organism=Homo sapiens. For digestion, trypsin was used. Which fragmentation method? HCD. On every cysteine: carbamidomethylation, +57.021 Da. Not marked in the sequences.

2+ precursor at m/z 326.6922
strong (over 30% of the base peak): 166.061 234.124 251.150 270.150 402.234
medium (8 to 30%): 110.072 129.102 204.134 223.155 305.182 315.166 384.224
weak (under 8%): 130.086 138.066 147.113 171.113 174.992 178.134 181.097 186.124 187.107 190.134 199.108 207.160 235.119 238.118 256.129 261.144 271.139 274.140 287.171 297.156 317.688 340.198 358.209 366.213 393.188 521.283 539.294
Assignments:
mz,ion
147.113,y1
204.134,y2
305.182,y3
402.234,y4
539.294,y5
270.150,y5²⁺
251.150,b2
129.102,y1-H2O
130.086,y1-NH3
186.124,y2-H2O
187.107,y2-NH3
287.171,y3-H2O
384.224,y4-H2O
521.283,y5-H2O
261.144,y5-H2O²⁺
223.155,a2
317.688,precursor-H2O²⁺
171.113,internal-PT-CO
181.097,internal-PT-H2O
199.108,internal-PT
235.119,internal-HP
238.118,internal-PTG-H2O
256.129,internal-PTG
393.188,internal-HPTG
110.072,immonium H
Peptide: IHPTGK
Match probability: 99%
Could also be: none in contention
Monoisotopic mass: 651.3704 Da
Precursor mass error: -0.9 ppm
Intensity explained: 74%
Species: Homo sapiens
Observed mass: 651.370 Da
Stretches of unproven order: none